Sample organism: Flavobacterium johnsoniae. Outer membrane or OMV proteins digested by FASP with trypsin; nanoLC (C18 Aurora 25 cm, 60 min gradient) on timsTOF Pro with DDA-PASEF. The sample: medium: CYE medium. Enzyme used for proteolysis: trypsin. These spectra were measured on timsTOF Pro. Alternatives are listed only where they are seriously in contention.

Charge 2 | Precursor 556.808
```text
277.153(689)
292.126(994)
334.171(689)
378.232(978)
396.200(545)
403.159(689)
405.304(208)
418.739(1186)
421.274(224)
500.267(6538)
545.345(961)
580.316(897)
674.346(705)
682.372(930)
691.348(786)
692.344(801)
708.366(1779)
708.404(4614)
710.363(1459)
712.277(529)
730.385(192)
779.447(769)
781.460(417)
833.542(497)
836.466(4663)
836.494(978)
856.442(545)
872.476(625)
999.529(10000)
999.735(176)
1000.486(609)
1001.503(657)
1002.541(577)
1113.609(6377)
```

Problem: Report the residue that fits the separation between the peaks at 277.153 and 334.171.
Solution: The separation is 57.018, consistent with glycine (G) at residue mass 57.021.

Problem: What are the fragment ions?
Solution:
| m/z | ion |
|---|---|
| 545.35 | y4 |
| 708.40 | y5 |
| 779.45 | y6 |
| 836.47 | y7 |
| 418.74 | y7²⁺ |
| 999.53 | y8 |
| 500.27 | y8²⁺ |
| 277.15 | b2 |
| 334.17 | b3 |

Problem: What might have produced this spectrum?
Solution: {"IYGAYELRK": 0.99}

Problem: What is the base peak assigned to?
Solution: m/z 999.529 is identified as y8, representing the last 8 residues (YGAYELRK), charge 1+.

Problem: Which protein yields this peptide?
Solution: Outer membrane transport energization protein TonB (SAMN05444388_11110, A0A1M5T6L6), residues 21 to 29; the same sequence is also encoded elsewhere (other genes: 1).

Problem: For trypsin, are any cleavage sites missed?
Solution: Count: 1. Location: after R8.

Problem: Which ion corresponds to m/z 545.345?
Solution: The peak at m/z 545.345 is y4: the last 4 residues (ELRK), charge 1+.